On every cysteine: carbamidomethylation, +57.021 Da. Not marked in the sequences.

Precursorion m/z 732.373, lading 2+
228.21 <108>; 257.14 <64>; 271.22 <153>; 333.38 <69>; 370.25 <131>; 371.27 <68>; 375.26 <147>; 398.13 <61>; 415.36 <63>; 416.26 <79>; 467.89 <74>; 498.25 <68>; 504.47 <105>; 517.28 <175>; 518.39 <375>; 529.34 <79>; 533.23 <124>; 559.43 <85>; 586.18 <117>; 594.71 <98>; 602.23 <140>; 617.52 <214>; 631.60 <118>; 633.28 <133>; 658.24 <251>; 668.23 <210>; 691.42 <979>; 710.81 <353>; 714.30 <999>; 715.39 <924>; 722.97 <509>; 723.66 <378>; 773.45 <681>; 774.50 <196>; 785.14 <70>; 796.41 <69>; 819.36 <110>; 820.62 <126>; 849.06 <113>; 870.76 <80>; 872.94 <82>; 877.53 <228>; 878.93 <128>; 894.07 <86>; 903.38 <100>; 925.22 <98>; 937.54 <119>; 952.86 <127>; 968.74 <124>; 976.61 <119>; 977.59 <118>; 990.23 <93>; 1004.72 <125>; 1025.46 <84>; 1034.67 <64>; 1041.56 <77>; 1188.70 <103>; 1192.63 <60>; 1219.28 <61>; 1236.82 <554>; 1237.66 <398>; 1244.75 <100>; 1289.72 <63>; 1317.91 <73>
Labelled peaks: 691.42 = y6, 820.62 = y7, 877.53 = y8, 976.61 = y9, 1236.82 = y11, 228.21 = b2, 773.45 = b7, 1041.56 = b10, 1188.70 = b11, 1289.72 = b12, 559.43 = a5, 722.97 = parent-H2O++, 774.50 = b7 13C, 1237.66 = y11 13C
Assignment: ARPYVGEPGNFTR (prob. 99%)
Calculated monoisotopic mass: 1462.7317 Da
Source protein: Phosphopentomutase (deoB, A6QDC3)
Organism: Staphylococcus aureus
Measured neutral mass: 1462.731 Da
Peptide ends: one end was not made by the enzyme
Order not shown by the fragments: A1-R2, P3-Y4, P8-N10

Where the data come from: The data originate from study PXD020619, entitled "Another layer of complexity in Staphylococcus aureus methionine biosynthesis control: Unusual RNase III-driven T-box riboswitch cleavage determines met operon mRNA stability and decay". The sample material stems from Staphylococcus aureus subsp. aureus str. Newman. Conditions of this sample: strain: Newman; material: cells; medium: chemically defined medium without methionine; treatment: methionine addition after methionine deprivation; dose: 10 mM methionine. Proteins were digested with trypsin. Fragments were measured at unit resolution, so match them within 0.5 m/z.